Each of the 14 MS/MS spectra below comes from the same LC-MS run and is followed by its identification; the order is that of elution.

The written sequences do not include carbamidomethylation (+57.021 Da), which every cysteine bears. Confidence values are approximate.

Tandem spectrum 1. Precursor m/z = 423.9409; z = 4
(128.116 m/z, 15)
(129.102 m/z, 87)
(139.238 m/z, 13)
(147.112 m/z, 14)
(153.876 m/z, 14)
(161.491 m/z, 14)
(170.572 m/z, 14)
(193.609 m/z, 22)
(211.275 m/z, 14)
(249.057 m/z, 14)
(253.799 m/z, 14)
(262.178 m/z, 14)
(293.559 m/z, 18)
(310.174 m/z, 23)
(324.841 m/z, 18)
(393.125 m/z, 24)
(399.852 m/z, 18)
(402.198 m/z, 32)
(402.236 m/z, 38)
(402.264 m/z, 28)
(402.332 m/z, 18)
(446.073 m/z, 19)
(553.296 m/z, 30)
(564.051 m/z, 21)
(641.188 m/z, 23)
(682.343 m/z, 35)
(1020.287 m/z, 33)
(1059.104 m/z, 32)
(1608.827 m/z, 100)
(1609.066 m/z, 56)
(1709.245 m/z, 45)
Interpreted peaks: [(147.112, "y1"), (310.174, "y2"), (553.296, "y4"), (682.343, "y5"), (129.102, "y1-H2O")]
Candidates:
1. TNEHSNNDVEDKYK (90%)
Intensity explained: 22%
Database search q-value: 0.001
Order not shown by the fragments: T1-V9, D11-K12

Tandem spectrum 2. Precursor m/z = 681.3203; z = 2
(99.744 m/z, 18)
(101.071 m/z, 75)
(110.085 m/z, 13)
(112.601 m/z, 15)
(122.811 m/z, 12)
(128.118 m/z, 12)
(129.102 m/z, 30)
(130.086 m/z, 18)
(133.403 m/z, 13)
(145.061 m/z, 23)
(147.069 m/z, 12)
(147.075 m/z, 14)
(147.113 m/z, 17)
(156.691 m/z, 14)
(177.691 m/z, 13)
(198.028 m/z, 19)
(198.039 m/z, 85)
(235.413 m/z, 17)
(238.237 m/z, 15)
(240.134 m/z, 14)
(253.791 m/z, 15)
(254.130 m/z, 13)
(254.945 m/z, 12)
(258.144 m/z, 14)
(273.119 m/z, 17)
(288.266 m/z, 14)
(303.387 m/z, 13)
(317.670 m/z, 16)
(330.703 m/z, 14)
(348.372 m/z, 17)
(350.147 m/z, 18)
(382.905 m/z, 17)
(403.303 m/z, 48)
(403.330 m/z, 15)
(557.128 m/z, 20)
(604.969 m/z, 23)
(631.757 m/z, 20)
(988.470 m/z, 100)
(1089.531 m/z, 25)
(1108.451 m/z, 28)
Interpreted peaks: [(147.113, "y1"), (988.470, "y8"), (145.061, "b2"), (273.119, "b3"), (129.102, "y1-H2O"), (130.086, "y1-NH3"), (258.144, "y2-H2O"), (350.147, "internal PHD"), (101.071, "Imm-Q")]
Candidates:
1. SGQTPHDYTVEK (90%)
Intensity explained: 34%
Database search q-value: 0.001
Order not shown by the fragments: S1-G2, P5-E11

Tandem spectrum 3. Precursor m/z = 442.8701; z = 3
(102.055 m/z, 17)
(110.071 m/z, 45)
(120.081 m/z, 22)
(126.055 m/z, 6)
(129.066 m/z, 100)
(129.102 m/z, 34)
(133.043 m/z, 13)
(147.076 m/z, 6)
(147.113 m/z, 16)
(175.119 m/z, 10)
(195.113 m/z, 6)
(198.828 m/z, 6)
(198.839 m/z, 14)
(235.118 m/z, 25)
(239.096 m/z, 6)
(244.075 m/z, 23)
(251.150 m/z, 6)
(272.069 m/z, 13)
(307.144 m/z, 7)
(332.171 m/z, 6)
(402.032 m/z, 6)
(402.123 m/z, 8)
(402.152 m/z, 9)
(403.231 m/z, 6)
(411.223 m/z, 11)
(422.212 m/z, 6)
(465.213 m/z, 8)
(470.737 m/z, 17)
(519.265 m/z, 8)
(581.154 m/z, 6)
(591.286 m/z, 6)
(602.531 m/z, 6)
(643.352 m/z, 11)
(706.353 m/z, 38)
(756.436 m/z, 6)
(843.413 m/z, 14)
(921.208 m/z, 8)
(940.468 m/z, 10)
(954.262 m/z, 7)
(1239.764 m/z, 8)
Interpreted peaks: [(147.113, "y1"), (307.144, "y2"), (465.213, "y4"), (706.353, "y6"), (843.413, "y7"), (422.212, "y7 2+"), (940.468, "y8"), (470.737, "y8 2+"), (519.265, "y9 2+"), (129.102, "y1-H2O"), (272.069, "b2-H2O"), (102.055, "a1"), (332.171, "internal PPH"), (110.071, "Imm-H"), (133.043, "Imm-C(cam)")]
Candidates:
1. ECPPHLQASCK (99%)
Intensity explained: 44%
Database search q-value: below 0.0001
Order not shown by the fragments: E1-C2, L6-Q7, A8-S9

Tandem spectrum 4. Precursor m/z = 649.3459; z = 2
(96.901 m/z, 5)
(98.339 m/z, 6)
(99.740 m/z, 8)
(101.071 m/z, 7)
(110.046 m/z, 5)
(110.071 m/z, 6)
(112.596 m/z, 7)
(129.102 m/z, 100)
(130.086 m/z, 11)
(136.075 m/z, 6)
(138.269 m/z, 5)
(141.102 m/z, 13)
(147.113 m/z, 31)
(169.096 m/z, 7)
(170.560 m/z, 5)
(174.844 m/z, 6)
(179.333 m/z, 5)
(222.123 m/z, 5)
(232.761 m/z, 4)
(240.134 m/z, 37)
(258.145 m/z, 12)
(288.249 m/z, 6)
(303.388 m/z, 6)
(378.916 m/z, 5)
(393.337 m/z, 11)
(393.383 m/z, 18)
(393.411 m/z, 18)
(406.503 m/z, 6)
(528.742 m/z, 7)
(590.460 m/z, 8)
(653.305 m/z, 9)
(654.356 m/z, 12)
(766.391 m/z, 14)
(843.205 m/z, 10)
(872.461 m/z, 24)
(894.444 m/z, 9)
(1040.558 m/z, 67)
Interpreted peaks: [(147.113, "y1"), (654.356, "y5"), (872.461, "y7"), (1040.558, "y9"), (258.145, "b2"), (129.102, "y1-H2O"), (130.086, "y1-NH3"), (240.134, "b2-H2O"), (653.305, "internal PAFAHE"), (101.071, "Imm-Q"), (110.071, "Imm-H")]
Candidates:
1. EKPAFAHELQK (90%)
Intensity explained: 61%
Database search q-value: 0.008
Order not shown by the fragments: E1-K2, P3-A4, F5-A6, H7-Q10

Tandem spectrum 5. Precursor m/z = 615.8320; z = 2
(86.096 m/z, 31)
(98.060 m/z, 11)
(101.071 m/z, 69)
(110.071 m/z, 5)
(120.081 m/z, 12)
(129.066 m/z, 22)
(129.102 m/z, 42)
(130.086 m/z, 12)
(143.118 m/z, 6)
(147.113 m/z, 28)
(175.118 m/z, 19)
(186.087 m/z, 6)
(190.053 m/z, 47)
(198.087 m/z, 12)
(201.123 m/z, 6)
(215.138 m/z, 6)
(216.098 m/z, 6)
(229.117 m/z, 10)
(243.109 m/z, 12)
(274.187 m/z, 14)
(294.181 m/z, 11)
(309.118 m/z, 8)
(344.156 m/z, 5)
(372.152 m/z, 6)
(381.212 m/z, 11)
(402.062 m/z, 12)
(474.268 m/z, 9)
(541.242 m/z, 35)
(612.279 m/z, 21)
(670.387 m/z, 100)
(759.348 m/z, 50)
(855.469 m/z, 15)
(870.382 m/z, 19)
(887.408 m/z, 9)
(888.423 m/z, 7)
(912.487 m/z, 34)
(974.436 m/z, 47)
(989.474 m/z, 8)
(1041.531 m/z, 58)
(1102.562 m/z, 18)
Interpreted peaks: [(147.113, "y1"), (989.474, "y8"), (1102.562, "y9"), (129.102, "y1-H2O"), (130.086, "y1-NH3"), (86.096, "Imm-L/I")]
Candidates:
1. KLENLDELEK (90%)
Intensity explained: 16%
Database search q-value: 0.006
Order not shown by the fragments: E3-E9
Looks chimeric with: GAQSQFACSFK, 2+, precursor 615.78. Ions: b2 129.066, y2 294.181, b4 344.156, y3 381.212, y4 541.242, y5 612.279, y6 759.348, y7 887.408, y8 974.436

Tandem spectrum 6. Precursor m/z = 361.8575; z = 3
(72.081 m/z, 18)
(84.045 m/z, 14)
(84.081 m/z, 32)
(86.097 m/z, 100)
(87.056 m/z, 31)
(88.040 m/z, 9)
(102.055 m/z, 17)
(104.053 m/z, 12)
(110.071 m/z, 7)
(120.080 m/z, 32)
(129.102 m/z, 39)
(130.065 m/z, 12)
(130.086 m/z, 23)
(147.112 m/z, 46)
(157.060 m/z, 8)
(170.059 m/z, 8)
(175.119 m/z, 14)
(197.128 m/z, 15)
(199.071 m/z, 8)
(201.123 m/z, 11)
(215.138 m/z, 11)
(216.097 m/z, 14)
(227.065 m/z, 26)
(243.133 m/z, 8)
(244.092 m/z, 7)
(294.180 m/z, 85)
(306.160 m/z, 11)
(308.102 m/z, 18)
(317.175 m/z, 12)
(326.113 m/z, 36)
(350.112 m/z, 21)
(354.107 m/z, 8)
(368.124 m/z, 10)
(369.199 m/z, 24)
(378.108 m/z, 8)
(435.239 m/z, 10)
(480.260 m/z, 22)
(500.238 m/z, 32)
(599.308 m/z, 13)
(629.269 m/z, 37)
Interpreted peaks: [(175.119, "y1"), (369.199, "y3"), (500.238, "y4"), (599.308, "y5"), (243.133, "b2"), (102.055, "a1"), (215.138, "a2"), (72.081, "Imm-V"), (84.045, "Imm-E-H2O"), (86.097, "Imm-L/I"), (104.053, "Imm-M"), (110.071, "Imm-H")]
Candidates:
1. EIIEVMGHR (99%)
Intensity explained: 31%
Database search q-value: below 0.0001
Order not shown by the fragments: E1-I2, I3-E4, G7-H8

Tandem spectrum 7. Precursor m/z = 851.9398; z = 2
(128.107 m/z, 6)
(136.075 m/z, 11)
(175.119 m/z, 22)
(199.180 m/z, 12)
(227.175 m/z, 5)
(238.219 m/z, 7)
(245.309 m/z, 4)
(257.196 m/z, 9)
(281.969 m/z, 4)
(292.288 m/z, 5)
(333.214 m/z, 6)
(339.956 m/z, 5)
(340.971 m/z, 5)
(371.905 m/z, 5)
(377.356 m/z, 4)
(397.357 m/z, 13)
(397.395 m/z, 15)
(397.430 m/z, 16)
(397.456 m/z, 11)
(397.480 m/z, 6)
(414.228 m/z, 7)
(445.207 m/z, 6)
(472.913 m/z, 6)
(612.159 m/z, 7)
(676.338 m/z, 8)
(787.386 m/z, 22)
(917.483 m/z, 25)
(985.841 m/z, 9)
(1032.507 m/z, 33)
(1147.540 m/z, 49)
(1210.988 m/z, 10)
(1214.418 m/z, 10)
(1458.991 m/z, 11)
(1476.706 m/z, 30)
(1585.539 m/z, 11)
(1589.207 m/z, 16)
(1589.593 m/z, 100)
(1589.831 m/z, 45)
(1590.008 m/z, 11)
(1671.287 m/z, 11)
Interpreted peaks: [(175.119, "y1"), (676.338, "y5"), (917.483, "y7"), (1032.507, "y8"), (1147.540, "y9"), (1476.706, "y12"), (227.175, "b2"), (199.180, "a2"), (445.207, "internal SNKD")]
Candidates:
1. IISNKDDIQSEWVR (90%)
Intensity explained: 32%
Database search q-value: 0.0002
Order not shown by the fragments: S3-K5, I8-Q9, S10-V13

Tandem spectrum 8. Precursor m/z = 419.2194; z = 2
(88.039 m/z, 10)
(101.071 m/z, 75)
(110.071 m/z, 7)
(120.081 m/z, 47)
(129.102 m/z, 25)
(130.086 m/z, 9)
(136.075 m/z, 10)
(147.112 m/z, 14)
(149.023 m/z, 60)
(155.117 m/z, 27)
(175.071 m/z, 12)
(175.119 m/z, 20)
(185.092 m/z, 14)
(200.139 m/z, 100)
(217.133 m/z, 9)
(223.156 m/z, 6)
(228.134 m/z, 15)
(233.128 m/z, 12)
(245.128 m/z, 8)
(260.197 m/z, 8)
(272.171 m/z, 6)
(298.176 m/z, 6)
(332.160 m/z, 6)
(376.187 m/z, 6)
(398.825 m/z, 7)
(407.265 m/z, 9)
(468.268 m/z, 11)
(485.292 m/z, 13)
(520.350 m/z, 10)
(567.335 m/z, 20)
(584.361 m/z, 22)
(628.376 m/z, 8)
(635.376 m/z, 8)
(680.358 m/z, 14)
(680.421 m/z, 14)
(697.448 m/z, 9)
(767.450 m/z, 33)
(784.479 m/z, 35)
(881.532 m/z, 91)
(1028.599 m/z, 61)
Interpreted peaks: [(147.112, "y1"), (260.197, "y2"), (407.265, "y3"), (520.350, "y4"), (635.376, "y5"), (129.102, "y1-H2O"), (130.086, "y1-NH3"), (88.039, "a1"), (175.071, "a2"), (120.081, "Imm-F")]
Candidates:
1. DSDIFIK (90%)
Intensity explained: 17%
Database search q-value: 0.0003
Order not shown by the fragments: D1-S2

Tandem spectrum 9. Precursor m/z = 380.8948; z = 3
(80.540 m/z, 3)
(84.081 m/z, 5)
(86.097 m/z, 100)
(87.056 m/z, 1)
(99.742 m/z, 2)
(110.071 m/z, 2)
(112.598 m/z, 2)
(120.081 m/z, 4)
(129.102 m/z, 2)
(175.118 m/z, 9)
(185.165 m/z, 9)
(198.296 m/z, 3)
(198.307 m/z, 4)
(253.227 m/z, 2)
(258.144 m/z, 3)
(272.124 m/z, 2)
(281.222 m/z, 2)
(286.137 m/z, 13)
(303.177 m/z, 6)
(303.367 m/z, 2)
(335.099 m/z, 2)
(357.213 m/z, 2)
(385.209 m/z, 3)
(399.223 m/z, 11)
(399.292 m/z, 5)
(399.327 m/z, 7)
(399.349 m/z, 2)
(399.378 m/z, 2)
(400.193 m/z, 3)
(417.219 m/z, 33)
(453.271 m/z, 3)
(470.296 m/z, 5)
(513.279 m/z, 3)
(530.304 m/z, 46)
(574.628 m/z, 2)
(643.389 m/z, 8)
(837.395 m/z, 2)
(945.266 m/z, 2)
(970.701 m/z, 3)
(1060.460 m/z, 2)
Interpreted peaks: [(175.118, "y1"), (303.177, "y2"), (417.219, "y3"), (530.304, "y4"), (643.389, "y5"), (385.209, "b4"), (400.193, "y3-NH3"), (513.279, "y4-NH3"), (185.165, "a2"), (357.213, "a4"), (272.124, "internal VDG"), (286.137, "internal DGL"), (399.223, "internal DGLI"), (86.097, "Imm-L/I"), (87.056, "Imm-N")]
Candidates:
1. LVDGLILNQR (99%)
Intensity explained: 78%
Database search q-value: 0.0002
Order not shown by the fragments: L1-G4

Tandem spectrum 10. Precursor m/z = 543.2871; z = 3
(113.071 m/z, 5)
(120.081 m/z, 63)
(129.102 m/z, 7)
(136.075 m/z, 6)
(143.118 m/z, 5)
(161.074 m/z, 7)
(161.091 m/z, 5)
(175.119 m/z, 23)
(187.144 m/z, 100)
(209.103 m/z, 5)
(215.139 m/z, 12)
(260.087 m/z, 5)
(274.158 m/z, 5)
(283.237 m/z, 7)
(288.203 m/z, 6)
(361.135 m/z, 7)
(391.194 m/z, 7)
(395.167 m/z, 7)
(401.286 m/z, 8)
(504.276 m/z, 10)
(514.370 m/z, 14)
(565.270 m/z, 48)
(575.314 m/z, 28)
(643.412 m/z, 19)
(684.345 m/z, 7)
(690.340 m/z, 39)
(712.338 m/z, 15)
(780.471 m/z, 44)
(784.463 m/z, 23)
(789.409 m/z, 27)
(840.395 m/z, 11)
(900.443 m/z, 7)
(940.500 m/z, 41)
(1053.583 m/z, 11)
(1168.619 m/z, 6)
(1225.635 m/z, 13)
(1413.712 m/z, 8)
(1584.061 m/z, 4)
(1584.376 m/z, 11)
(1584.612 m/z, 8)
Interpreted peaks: [(175.119, "y1"), (288.203, "y2"), (401.286, "y3"), (514.370, "y4"), (643.412, "y5"), (780.471, "y6"), (940.500, "y7"), (1053.583, "y8"), (1168.619, "y9"), (1225.635, "y10"), (1413.712, "y12"), (215.139, "b2"), (187.144, "a2"), (260.087, "internal SGD"), (361.135, "internal TSGD")]
Candidates:
1. TITSGDLCHELILR (99%)
Intensity explained: 46%
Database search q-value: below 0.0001
Order not shown by the fragments: T1-I2, T3-S4
Looks chimeric with: HAADLGFQVDALSER, 3+, precursor 543.61. Ions: b2 209.103, y3 391.194, b4 395.167, y4 504.276, b6 565.270, y5 575.314, y6 690.340, b7 712.338, y7 789.409, b8 840.395

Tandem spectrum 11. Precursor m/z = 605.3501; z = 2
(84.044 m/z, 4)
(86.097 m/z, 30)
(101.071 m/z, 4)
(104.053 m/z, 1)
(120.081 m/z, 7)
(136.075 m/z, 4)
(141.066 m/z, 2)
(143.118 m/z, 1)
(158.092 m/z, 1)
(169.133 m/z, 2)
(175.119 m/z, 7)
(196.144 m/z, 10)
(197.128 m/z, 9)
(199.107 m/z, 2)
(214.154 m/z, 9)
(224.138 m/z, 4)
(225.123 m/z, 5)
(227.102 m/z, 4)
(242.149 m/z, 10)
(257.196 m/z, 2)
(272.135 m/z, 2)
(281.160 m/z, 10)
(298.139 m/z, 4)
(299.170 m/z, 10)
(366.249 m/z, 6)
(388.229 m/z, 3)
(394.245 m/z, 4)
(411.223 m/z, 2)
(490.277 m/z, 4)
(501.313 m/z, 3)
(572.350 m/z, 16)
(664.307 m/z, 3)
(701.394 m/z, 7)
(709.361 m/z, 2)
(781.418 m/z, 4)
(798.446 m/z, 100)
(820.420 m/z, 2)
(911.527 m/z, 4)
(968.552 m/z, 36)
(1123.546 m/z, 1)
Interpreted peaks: [(175.119, "y1"), (388.229, "y3"), (501.313, "y4"), (572.350, "y5"), (701.394, "y6"), (798.446, "y7"), (911.527, "y8"), (968.552, "y9"), (242.149, "b2"), (299.170, "b3"), (158.092, "y1-NH3"), (272.135, "y2-NH3"), (781.418, "y7-NH3"), (224.138, "b2-H2O"), (225.123, "b2-NH3"), (281.160, "b3-H2O"), (394.245, "b4-H2O"), (101.071, "a1"), (214.154, "a2"), (199.107, "internal PE-CO"), (227.102, "internal PE"), (298.139, "internal PEA"), (411.223, "internal LPEA"), (84.044, "Imm-E-H2O"), (86.097, "Imm-L/I")]
Candidates:
1. QLGLPEAIVNR (99%)
Intensity explained: 83%
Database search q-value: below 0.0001
Order not shown by the fragments: Q1-L2, V9-N10

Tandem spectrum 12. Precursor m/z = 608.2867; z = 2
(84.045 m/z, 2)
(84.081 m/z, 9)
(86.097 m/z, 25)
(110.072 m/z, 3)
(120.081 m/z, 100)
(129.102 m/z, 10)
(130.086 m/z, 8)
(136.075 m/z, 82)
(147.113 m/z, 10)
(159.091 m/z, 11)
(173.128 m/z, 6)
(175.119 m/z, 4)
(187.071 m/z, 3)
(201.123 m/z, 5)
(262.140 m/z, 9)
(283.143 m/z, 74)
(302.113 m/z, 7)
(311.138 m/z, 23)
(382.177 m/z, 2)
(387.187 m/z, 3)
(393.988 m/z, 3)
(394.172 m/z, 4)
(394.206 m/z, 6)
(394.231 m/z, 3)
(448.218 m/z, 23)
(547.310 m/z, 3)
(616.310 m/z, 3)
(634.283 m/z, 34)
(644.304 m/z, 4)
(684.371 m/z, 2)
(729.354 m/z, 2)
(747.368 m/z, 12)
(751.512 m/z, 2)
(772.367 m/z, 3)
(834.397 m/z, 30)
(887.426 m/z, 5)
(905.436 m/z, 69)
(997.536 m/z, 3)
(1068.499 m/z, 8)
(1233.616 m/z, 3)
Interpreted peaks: [(147.113, "y1"), (262.140, "y2"), (448.218, "y3"), (634.283, "y5"), (747.368, "y6"), (834.397, "y7"), (905.436, "y8"), (1068.499, "y9"), (311.138, "b2"), (382.177, "b3"), (129.102, "y1-H2O"), (130.086, "y1-NH3"), (729.354, "y6-H2O"), (887.426, "y8-H2O"), (283.143, "a2"), (173.128, "internal SI-CO"), (187.071, "internal GE"), (201.123, "internal SI"), (302.113, "internal WD"), (387.187, "internal SIGE"), (84.045, "Imm-E-H2O"), (84.081, "Imm-K-NH3"), (86.097, "Imm-L/I"), (120.081, "Imm-F"), (136.075, "Imm-Y"), (159.091, "Imm-W")]
Candidates:
1. FYASIGEWDK (99%)
Intensity explained: 92%
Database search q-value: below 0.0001
Order not shown by the fragments: G6-E7

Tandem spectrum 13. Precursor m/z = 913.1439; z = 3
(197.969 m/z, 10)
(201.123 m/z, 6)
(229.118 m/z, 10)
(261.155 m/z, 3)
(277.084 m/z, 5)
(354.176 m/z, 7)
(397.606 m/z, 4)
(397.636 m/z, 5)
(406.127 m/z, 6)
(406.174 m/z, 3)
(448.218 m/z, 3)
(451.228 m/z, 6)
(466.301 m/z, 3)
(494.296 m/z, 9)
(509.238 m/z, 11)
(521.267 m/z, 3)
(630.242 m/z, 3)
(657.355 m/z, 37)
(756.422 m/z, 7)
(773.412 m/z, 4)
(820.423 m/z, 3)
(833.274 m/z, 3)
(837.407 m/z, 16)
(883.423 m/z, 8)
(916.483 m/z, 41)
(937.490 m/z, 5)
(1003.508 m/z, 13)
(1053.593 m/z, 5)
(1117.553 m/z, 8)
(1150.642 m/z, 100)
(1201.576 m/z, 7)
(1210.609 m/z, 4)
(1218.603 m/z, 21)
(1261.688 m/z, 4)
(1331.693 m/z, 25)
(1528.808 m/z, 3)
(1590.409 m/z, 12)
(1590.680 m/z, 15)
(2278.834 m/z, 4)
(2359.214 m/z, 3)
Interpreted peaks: [(521.267, "y5"), (916.483, "y9"), (1003.508, "y10"), (1117.553, "y11"), (1218.603, "y12"), (1331.693, "y13"), (229.118, "b2"), (1210.609, "b11"), (1201.576, "y12-NH3"), (201.123, "a2"), (354.176, "internal PQQ")]
Candidates:
1. EVVPQQSISQNPVLTNSPLNASTSAR (90%)
Intensity explained: 33%
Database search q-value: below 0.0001
Order not shown by the fragments: E1-V2, V3-N11, P12-V13, P18-A21, S22-R26

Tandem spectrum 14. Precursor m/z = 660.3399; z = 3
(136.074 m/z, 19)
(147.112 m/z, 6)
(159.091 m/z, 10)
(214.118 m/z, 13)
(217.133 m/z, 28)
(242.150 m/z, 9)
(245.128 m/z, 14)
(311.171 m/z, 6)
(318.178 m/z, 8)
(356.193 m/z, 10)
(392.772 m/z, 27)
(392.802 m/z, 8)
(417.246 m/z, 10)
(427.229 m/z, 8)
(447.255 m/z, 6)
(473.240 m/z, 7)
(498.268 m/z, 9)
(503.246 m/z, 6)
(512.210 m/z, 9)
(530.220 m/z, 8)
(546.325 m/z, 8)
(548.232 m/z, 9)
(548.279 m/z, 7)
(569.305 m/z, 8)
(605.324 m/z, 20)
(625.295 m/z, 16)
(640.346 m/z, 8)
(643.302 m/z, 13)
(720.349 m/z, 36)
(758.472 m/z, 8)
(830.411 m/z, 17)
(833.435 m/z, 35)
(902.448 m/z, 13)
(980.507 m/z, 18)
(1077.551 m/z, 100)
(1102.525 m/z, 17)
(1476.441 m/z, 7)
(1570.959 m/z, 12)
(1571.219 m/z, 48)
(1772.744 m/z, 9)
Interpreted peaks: [(147.112, "y1"), (318.178, "y3"), (417.246, "y4"), (605.324, "y6"), (720.349, "y7"), (833.435, "y8"), (980.507, "y9"), (1077.551, "y10"), (548.232, "b7"), (902.448, "b10"), (530.220, "b7-H2O"), (643.302, "b8-H2O"), (217.133, "internal PF-CO"), (242.150, "internal LQ"), (245.128, "internal PF"), (473.240, "internal PFLD")]
Candidates:
1. ASGSSSAILQPFLDSTVGNK (90%)
Intensity explained: 53%
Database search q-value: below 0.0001
Order not shown by the fragments: A1-A7, I8-Q10, S15-T16, G18-N19
Looks chimeric with: AAAAAAAAAAAEAAASAAAINSAGPQGGTSAR, 4+, precursor 660.58. Ions: b3 214.118, b5 356.193, b6 427.229, b7 498.268, y6 548.279, b8 569.305, y9 830.411, y12 1102.525

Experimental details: The analysed material came from Schistosoma mansoni. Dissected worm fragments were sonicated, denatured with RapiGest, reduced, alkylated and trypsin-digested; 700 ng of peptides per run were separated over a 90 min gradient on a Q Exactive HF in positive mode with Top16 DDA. Sample details: material: esophageal fragment of adult worm; time: adult, 45 days after mouse infection. The sample was digested using trypsin. Instrument | Q Exactive HF.